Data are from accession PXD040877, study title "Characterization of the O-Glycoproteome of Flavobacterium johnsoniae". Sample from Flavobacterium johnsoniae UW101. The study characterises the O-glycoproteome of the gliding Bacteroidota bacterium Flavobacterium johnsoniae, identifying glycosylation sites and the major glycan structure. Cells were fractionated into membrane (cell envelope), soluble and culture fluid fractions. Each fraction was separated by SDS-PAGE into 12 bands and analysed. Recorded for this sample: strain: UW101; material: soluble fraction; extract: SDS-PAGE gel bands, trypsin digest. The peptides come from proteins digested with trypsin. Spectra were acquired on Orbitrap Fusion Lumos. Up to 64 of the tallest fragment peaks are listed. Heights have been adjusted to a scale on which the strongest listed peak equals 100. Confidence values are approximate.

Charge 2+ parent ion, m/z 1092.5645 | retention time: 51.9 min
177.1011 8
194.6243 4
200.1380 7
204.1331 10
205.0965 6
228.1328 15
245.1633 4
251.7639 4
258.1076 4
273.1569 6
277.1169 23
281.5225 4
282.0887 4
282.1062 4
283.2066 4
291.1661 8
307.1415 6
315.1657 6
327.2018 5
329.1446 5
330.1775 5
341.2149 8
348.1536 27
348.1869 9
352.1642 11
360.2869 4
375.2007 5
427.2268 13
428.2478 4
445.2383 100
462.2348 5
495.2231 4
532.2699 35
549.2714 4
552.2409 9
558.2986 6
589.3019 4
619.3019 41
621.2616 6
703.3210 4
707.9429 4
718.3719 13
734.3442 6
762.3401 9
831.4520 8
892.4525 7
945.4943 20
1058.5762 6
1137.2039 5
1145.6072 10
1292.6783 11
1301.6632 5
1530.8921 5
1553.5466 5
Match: GFFEALNIFSINLVSSPGSGK (confidence 99%)
Elemental formula: C101H154N24O30 | Monoisotopic mass: 2183.1263 Da | Mass error: -5.4 ppm | Matched intensity: 83% | Bond coverage: 15 of 20 | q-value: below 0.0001 | Protein: Hydrogenase accessory protein HypB (Fjoh_3904, A5FD02) | Position in protein: 91-111 | Species: Flavobacterium johnsoniae | Measured neutral mass: 2183.114 Da | Order taken from the database: G1-F2, E4-A5, L6-I8, G20-K21
Peak labels:
  177.10 a2
  200.14 internal LN-CO
  204.13 y2
  205.10 b2
  228.13 internal LN
  273.16 y3-H2O
  277.12 internal FE
  291.17 y3
  315.17 internal SIN
  327.20 internal NLV
  329.14 internal SSPG
  330.18 y4-H2O
  341.21 internal LNI
  348.15 internal FEA
  348.19 y4
  352.16 b3
  375.20 internal NIF
  427.23 y5-H2O
  428.25 internal SINL
  445.24 y5
  462.23 internal NIFS
  495.22 internal FFEA
  532.27 y6
  552.24 b5
  619.30 y7
  718.37 y8
  762.34 b7-NH3
  831.45 y9
  892.45 b8
  945.49 y10
  1058.58 y11
  1145.61 y12
  1292.68 y13